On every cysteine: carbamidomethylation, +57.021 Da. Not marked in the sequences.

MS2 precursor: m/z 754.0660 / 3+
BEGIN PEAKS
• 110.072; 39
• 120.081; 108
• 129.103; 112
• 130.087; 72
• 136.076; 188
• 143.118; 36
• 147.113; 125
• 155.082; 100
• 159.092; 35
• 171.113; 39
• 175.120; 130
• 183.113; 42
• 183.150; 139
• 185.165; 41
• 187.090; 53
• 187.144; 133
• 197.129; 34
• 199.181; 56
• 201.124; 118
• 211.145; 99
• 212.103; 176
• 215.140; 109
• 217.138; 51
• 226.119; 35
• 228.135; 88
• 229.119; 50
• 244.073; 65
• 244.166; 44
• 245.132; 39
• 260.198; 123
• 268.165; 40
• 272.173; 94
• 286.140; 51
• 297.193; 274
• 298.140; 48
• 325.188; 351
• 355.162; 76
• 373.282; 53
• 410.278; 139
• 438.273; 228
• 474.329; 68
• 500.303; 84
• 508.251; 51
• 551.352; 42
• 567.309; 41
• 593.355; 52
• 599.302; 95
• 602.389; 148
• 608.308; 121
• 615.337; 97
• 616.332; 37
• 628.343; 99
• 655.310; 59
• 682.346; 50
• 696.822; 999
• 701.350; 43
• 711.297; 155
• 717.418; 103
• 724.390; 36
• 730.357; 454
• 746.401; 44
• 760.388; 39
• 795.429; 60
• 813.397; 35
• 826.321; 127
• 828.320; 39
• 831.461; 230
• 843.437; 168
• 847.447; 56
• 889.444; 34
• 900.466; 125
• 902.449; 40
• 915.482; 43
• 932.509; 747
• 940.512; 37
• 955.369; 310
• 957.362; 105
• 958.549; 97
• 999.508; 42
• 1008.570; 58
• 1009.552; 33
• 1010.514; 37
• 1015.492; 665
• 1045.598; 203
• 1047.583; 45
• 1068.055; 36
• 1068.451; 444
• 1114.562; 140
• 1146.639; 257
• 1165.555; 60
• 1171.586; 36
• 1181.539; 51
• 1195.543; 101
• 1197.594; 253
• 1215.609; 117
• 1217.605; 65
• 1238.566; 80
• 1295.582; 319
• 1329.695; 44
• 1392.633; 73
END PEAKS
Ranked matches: {"(ac)-KMIQDGKGDVTITNDGATILK": "90%", "KMIQDGK(ac)GDVTITNDGATILK": "5%"}
Too few site-determining ions to place the modification firmly.
Precursor error: -0.8 ppm; Matched intensity: 35%; From protein: T-complex protein 1 subunit delta (CCT4, P50991); Observed mass: 2259.176 Da
Peak labels (first sequence): 129.103 = y1-H2O | 130.087 = y1-NH3 | 143.118 = a1 | 147.113 = y1 | 171.113 = b1 | 187.144 = y3(2+) | 260.198 = y2 | 373.282 = y3 | 474.329 = y4 | 508.251 = b9(2+) | 599.302 = b11-H2O(2+) | 602.389 = y6 | 608.308 = b11(2+) | 717.418 = y7 | 831.461 = y8 | 843.437 = b7 | 900.466 = b8 | 915.482 = y9-NH3 | 932.509 = y9 | 1015.492 = b9 | 1045.598 = y10 | 1114.562 = b10 | 1146.639 = y11 | 1197.594 = b11-H2O | 1215.609 = b11

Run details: The sample under study is from Homo sapiens. Fragmentation was carried out by HCD.